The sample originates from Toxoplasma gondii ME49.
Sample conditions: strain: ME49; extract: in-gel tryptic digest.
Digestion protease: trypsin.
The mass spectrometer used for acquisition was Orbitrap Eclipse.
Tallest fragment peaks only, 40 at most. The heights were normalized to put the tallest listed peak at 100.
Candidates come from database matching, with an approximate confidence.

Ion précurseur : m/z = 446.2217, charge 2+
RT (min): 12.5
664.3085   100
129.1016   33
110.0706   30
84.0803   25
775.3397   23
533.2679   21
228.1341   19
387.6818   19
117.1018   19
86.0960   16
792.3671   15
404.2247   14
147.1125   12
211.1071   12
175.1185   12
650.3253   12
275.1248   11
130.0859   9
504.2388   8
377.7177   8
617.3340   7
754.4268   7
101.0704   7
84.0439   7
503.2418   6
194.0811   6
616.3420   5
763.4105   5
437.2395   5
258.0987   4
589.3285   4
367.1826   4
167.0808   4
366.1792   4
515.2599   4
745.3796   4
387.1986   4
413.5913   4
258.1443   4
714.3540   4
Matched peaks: 175.1185: y1 | 404.2247: y3 | 533.2679: y4 | 664.3085: y5 | 792.3671: y6 | 228.1341: b2 | 387.1986: y3-17 | 515.2599: y4-18 | 775.3397: y6-17 | 387.6818: y6-18^2+ | 211.1071: b2-17 | 84.0439: immonium E-18 | 101.0704: immonium Q
Putative peptide: VQMETQR (99%)
Modifications: none
Chemical formula: C35H62N12O13S
Intensity explained: 50%
Bond coverage: 5 of 6
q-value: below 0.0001
Taxon: Toxoplasma gondii
Residues the ladder does not order: T5-Q6